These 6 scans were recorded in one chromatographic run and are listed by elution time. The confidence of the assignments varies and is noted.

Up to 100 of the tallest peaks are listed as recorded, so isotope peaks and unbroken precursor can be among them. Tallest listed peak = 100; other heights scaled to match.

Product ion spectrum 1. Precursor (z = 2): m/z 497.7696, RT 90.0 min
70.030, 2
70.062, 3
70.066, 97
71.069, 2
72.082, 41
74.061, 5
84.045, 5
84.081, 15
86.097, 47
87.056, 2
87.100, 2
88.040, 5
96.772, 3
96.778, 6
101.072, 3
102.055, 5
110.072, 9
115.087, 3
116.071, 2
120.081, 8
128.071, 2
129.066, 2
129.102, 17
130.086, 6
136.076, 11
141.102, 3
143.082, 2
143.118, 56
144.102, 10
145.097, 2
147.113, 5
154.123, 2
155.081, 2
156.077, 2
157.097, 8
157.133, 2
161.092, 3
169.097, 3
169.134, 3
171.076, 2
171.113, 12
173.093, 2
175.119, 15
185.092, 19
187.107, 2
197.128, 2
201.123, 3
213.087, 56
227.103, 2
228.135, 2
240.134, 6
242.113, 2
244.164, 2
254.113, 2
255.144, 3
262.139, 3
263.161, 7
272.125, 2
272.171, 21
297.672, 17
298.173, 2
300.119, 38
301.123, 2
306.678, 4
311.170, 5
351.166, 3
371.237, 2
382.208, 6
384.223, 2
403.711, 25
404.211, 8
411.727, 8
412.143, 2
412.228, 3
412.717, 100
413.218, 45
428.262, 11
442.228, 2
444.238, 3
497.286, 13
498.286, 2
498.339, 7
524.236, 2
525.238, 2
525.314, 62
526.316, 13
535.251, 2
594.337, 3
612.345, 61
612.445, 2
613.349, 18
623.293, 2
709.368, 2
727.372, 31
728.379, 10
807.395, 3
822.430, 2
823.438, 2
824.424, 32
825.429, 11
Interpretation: GLPDSPGVPR
Posterior probability: 0.99
Other candidates: n/a
Matched intensity: 81%
Backbone bonds with an ion: 8 of 9
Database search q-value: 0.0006
Cleavage: one end was not made by the enzyme
Annotation:
- 175.12: y1
- 272.17: y2
- 371.24: y3
- 428.26: y4
- 525.31: y5
- 263.16: y5++
- 612.35: y6
- 306.68: y6++
- 727.37: y7
- 824.42: y8
- 412.72: y8++
- 171.11: b2
- 255.14: y2-NH3
- 594.34: y6-H2O
- 297.67: y6-H2O++
- 709.37: y7-H2O
- 807.40: y8-NH3
- 403.71: y8-H2O++
- 143.12: a2
- 129.10: internal GV-CO
- 155.08: internal PG
- 157.10: internal GV
- 169.13: internal VP-CO
- 185.09: internal SP
- 197.13: internal VP
- 213.09: internal PD
- 242.11: internal SPG
- 300.12: internal PDS
- 70.07: imm P
- 72.08: imm V
- 86.10: imm L/I
- 88.04: imm D
- 71.07: imm P iso1
- 87.10: imm L/I iso1
- 298.17: y6-H2O++ iso1
- 301.12: internal PDS iso1
- 404.21: y8-H2O++ iso1
- 413.22: y8++ iso1
- 526.32: y5 iso1
- 613.35: y6 iso1
- 728.38: y7 iso1
- 825.43: y8 iso1

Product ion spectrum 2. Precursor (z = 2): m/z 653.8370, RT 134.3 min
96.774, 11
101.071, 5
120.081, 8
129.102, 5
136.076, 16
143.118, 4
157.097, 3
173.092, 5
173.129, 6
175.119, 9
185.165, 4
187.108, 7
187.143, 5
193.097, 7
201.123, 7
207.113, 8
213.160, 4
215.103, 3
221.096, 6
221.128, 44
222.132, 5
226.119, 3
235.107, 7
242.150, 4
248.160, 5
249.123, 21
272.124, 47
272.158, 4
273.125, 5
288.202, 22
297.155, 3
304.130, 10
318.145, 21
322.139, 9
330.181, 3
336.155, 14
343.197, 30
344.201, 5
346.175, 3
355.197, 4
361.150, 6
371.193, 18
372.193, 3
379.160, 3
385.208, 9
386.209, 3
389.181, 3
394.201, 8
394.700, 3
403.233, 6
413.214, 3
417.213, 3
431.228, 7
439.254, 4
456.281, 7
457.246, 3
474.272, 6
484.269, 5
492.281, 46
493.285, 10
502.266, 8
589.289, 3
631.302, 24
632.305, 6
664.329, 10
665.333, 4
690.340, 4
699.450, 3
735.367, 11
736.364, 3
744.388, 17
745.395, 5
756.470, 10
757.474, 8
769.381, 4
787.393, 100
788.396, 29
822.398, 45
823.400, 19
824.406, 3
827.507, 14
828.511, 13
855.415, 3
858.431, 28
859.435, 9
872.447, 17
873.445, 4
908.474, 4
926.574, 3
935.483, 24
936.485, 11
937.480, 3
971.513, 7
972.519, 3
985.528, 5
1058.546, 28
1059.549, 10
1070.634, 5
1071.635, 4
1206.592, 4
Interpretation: GYTLQLPTEER
Posterior probability: 0.90
Other candidates: n/a
Matched intensity: 14%
Backbone bonds with an ion: 5 of 10
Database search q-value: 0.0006
Cleavage: one end was not made by the enzyme
Annotation:
- 175.12: y1
- 631.30: y5
- 744.39: y6
- 872.45: y7
- 985.53: y8
- 322.14: b3
- 855.42: y7-NH3
- 484.27: y8-H2O++
- 304.13: b3-H2O
- 417.21: b4-H2O
- 193.10: a2
- 101.07: imm Q
- 136.08: imm Y
- 632.31: y5 iso1
- 745.40: y6 iso1
- 873.45: y7 iso1

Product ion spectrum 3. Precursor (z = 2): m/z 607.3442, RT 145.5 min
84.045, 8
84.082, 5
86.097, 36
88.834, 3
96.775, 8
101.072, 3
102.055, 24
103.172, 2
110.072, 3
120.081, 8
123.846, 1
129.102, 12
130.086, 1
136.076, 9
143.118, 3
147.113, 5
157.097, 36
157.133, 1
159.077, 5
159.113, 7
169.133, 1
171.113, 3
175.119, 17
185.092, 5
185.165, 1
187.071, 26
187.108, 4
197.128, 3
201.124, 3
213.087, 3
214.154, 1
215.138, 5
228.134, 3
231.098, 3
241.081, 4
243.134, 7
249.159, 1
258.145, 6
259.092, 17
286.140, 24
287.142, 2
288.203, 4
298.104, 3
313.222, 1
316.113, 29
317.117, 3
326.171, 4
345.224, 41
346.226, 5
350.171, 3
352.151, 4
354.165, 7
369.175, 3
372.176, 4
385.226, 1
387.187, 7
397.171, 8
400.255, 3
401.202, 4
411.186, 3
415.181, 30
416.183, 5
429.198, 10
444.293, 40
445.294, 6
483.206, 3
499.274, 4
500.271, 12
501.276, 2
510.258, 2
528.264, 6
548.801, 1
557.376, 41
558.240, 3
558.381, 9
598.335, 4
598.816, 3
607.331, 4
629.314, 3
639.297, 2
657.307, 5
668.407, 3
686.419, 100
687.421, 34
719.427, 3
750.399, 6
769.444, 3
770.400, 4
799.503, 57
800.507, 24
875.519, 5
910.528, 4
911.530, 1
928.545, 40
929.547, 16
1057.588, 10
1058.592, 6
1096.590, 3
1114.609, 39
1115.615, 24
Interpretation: no confident match

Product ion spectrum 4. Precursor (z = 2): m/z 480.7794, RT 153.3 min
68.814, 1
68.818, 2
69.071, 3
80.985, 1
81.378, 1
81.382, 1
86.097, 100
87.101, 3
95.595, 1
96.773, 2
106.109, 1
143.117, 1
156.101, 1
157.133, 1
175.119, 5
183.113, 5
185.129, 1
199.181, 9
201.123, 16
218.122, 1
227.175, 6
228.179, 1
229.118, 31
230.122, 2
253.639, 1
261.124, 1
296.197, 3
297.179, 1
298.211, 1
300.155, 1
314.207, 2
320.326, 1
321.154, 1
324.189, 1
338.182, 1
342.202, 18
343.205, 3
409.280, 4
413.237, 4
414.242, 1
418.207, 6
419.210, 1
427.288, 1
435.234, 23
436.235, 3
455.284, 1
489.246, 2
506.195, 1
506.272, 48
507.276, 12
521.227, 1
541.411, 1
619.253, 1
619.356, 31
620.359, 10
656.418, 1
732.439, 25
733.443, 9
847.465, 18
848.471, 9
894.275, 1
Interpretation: IDLLAPYR
Posterior probability: 0.99
Other candidates: n/a
Matched intensity: 93%
Backbone bonds with an ion: 7 of 7
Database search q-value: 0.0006
Cleavage: one end was not made by the enzyme
Annotation:
- 175.12: y1
- 338.18: y2
- 435.23: y3
- 506.27: y4
- 253.64: y4++
- 619.36: y5
- 732.44: y6
- 847.47: y7
- 229.12: b2
- 342.20: b3
- 455.28: b4
- 321.15: y2-NH3
- 418.21: y3-NH3
- 489.25: y4-NH3
- 324.19: b3-H2O
- 201.12: a2
- 314.21: a3
- 427.29: a4
- 157.13: internal LA-CO
- 185.13: internal LA
- 199.18: internal LL-CO
- 227.18: internal LL
- 261.12: internal PY
- 298.21: internal LLA
- 413.24: internal DLLA
- 86.10: imm L/I
- 87.10: imm L/I iso1
- 228.18: internal LL iso1
- 230.12: b2 iso1
- 343.21: b3 iso1
- 414.24: internal DLLA iso1
- 419.21: y3-NH3 iso1
- 436.24: y3 iso1
- 507.28: y4 iso1
- 620.36: y5 iso1
- 733.44: y6 iso1
- 848.47: y7 iso1

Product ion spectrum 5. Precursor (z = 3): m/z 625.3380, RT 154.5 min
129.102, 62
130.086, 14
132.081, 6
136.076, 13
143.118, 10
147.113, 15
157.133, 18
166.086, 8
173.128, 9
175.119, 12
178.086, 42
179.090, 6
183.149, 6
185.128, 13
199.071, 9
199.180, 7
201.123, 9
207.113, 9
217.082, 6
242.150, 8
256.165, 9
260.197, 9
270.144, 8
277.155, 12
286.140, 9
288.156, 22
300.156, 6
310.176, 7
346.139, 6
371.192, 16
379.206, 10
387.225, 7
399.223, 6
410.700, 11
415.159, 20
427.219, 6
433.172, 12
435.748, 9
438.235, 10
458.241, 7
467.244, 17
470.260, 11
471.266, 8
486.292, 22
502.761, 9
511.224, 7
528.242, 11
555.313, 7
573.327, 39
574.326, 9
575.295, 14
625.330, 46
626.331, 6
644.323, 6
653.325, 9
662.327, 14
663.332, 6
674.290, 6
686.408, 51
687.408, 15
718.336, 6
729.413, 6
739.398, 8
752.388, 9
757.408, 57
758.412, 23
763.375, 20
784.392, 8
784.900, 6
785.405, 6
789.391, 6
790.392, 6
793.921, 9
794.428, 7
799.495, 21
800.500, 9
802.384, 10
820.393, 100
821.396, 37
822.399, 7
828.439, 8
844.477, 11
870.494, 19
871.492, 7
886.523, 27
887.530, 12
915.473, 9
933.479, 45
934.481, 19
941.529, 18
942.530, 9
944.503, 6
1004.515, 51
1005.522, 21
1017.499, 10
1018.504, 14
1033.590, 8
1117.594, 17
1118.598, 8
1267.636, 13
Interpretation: TK(cm)VDALAIAIGTSHGAYK
Posterior probability: 0.75
Other candidates: another sequence or form - 0.25
Annotation:
- 147.11: y1
- 310.18: y2
- 438.24: y4
- 575.30: y5
- 662.33: y6
- 763.38: y7
- 820.39: y8
- 410.70: y8++
- 933.48: y9
- 467.24: y9++
- 1004.52: y10
- 502.76: y10++
- 1117.59: y11
- 793.92: y16++
- 288.16: b2
- 387.23: b3
- 757.41: b7
- 379.21: b7++
- 870.49: b8
- 435.75: b8++
- 941.53: b9
- 129.10: y1-H2O
- 130.09: y1-NH3
- 644.32: y6-H2O
- 802.38: y8-H2O
- 915.47: y9-H2O
- 458.24: y9-H2O++
- 270.14: b2-H2O
- 739.40: b7-H2O
- 729.41: a7
- 625.33: parent+++
- 157.13: internal AL-CO
- 185.13: internal AL
- 242.15: internal AIG
- 256.17: internal ALA
- 286.14: internal VDA
- 300.16: internal DAL
- 371.19: internal DALA
- 399.22: internal VDAL
- 136.08: imm Y
- 663.33: y6 iso1
- 758.41: b7 iso1
- 794.43: y16++ iso1
- 821.40: y8 iso1
- 822.40: y8 iso2
- 871.49: b8 iso1
- 934.48: y9 iso1
- 942.53: b9 iso1
- 1005.52: y10 iso1
- 1118.60: y11 iso1

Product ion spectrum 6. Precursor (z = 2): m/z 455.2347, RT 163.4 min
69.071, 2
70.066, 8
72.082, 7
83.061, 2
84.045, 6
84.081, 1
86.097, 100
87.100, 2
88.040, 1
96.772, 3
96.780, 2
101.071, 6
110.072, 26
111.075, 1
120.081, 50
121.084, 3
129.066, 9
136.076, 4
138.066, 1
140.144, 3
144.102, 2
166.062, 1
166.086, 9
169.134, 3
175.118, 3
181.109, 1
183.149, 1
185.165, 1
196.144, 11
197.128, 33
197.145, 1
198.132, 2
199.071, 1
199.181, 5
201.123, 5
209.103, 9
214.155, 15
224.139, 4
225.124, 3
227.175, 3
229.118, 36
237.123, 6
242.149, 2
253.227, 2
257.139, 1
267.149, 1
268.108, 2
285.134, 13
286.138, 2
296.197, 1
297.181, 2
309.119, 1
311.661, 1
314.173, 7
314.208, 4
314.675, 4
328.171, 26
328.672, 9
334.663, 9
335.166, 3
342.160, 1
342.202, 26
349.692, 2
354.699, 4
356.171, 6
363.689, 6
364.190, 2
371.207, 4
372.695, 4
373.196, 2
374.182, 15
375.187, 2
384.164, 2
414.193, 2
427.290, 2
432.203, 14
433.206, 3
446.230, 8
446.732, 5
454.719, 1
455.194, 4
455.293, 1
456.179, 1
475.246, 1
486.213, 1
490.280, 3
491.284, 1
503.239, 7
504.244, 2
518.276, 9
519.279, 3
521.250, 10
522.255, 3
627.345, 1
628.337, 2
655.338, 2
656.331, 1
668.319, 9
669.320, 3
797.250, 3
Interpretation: QIFFHAF
Posterior probability: 0.99
Other candidates: n/a
Matched intensity: 65%
Backbone bonds with an ion: 5 of 6
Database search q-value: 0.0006
Cleavage: one end was not made by the enzyme
Annotation:
- 166.09: y1
- 237.12: y2
- 374.18: y3
- 521.25: y4
- 668.32: y5
- 334.66: y5++
- 242.15: b2
- 372.70: b6++
- 356.17: y3-H2O
- 503.24: y4-H2O
- 224.14: b2-H2O
- 225.12: b2-NH3
- 371.21: b3-H2O
- 518.28: b4-H2O
- 655.34: b5-H2O
- 328.17: b5-H2O++
- 363.69: b6-H2O++
- 101.07: a1
- 214.16: a2
- 446.23: parent-H2O++
- 181.11: internal HA-CO
- 209.10: internal HA
- 257.14: internal FH-CO
- 285.13: internal FH
- 432.20: internal FFH
- 84.05: imm Q-NH3
- 86.10: imm L/I
- 110.07: imm H
- 120.08: imm F
- 87.10: imm L/I iso1
- 111.08: imm H iso1
- 121.08: imm F iso1
- 286.14: internal FH iso1
- 328.67: b5-H2O++ iso1
- 335.17: y5++ iso1
- 364.19: b6-H2O++ iso1
- 373.20: b6++ iso1
- 375.19: y3 iso1
- 433.21: internal FFH iso1
- 446.73: parent-H2O++ iso1
- 504.24: y4-H2O iso1
- 519.28: b4-H2O iso1
- 522.26: y4 iso1
- 656.33: b5-H2O iso1
- 669.32: y5 iso1

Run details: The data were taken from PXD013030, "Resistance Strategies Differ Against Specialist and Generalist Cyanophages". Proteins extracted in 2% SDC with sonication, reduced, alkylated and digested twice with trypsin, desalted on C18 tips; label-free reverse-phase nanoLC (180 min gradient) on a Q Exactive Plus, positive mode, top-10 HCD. Sample conditions: organism: Synechococcus; treatment: cyanophage infection. Digestion was done with trypsin. Tandem mass spectra were obtained by HCD.